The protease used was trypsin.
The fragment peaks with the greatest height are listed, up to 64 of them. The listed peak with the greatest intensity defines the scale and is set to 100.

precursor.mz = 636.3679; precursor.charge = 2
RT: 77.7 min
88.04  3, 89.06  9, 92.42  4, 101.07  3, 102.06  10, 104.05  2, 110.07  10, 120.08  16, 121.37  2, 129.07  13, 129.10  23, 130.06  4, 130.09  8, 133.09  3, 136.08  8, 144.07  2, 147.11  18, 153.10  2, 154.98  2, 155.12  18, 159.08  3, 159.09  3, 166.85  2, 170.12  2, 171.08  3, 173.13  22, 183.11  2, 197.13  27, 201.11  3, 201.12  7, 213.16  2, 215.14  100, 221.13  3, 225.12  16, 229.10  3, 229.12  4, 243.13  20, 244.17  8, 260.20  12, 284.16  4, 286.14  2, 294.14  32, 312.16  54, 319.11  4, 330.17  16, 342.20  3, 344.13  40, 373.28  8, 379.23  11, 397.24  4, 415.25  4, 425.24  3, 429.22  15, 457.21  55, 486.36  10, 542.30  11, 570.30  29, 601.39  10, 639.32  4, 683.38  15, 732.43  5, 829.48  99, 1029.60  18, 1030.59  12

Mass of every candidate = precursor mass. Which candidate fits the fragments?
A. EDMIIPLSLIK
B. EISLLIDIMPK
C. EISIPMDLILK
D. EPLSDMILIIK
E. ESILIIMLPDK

C, namely EISIPMDLILK. Counting the matched b and y ions gives 3 for A, 7 for B, 11 for C, 4 for D and 4 for E.

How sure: 0.99
Labelled peaks: 147.11 is y1, 260.20 is y2, 373.28 is y3, 486.36 is y4, 601.39 is y5, 732.43 is y6, 829.48 is y7, 415.25 is y7++, 1029.60 is y9, 243.13 is b2, 330.17 is b3, 129.10 is y1-H2O, 130.09 is y1-NH3, 225.12 is b2-H2O, 312.16 is b3-H2O, 425.24 is b4-H2O, 102.06 is a1, 215.14 is a2, 173.13 is int(IS-CO), 183.11 is int(IS-H2O), 201.11 is int(PM-CO), 201.12 is int(IS), 229.10 is int(PM), 229.12 is int(DL), 342.20 is int(DLI), 344.13 is int(PMD), 429.22 is int(SIPM), 457.21 is int(IPMD), 570.30 is int(PMDLI), 683.38 is int(PMDLIL), 88.04 is immonium D, 104.05 is immonium M